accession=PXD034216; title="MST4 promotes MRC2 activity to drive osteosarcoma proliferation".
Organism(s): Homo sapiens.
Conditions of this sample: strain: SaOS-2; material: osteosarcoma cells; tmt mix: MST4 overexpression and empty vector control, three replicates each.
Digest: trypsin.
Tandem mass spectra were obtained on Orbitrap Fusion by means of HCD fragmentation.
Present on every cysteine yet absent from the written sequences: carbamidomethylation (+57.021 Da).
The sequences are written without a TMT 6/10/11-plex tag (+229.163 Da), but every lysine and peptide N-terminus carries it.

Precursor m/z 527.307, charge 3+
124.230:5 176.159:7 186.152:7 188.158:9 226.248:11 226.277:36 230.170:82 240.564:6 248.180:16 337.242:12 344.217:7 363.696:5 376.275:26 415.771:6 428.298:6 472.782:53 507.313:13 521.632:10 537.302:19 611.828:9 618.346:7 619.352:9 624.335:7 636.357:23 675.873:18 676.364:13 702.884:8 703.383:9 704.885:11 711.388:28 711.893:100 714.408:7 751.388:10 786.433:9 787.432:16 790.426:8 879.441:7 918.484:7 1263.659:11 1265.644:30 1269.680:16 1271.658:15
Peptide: NKQDEMK (0.99)
Modified residues: only the fixed ones | Chemical formula: C59[13C]12H121N14[15N]3O20S | Monoisotopic mass: 1578.9008 Da | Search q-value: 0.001 | From protein: G patch domain-containing protein 11 (GPATCH11, Q8N954) | Protein positions: 177-183
Explained peaks:
230.170,whole tag
344.217,b1
376.275,y1
472.782,b4(2+)
507.313,y2
521.632,p-NH3(3+)
537.302,b5(2+)
618.346,y3-H2O
636.357,y3
751.388,y4
879.441,y5